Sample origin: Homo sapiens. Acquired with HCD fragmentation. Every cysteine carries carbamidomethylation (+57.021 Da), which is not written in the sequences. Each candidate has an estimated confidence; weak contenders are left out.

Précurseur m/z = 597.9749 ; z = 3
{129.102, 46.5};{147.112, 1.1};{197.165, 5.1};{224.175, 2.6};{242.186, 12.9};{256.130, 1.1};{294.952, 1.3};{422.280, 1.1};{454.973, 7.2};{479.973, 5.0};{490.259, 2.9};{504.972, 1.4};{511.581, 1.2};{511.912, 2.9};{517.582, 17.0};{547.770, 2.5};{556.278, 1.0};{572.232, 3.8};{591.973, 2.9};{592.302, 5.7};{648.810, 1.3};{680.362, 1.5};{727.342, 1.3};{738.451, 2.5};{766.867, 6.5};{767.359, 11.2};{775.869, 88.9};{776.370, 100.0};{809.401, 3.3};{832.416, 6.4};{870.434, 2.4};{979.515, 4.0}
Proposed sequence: KIPGTSNN[Deamidated]GLEEEFKK
Confidence in the match: confident, 98%
Modifications: deamidation on N8 | Calculated monoisotopic mass: 1790.9050 Da | Precursor error: -1.2 ppm | Explained intensity: 92% | Source protein: Receptor-type tyrosine-protein phosphatase alpha (PTPRA, P18433) | Measured neutral mass: 1790.903 Da | Residues whose order the peaks leave open: G4-N7, F14-K15
Fragment matches:
y1-H2O+: 129.102
y1+: 147.112
b2-H2O+: 224.175
b2+: 242.186
internal PGT: 256.130
y3+: 422.280
y8++: 490.259
y14+++: 517.582
y9++: 547.770
internal PGTSNN[Deamidated]: 572.232
parent-H2O+++: 591.973
parent-NH3+++: 592.302
y5+: 680.362
y13++: 727.342
y14-H2O++: 766.867
y14-NH3++: 767.359
y14++: 775.869
y14++ isotope: 776.370
y6+: 809.401
y15++: 832.416
b9+: 870.434
y8+: 979.515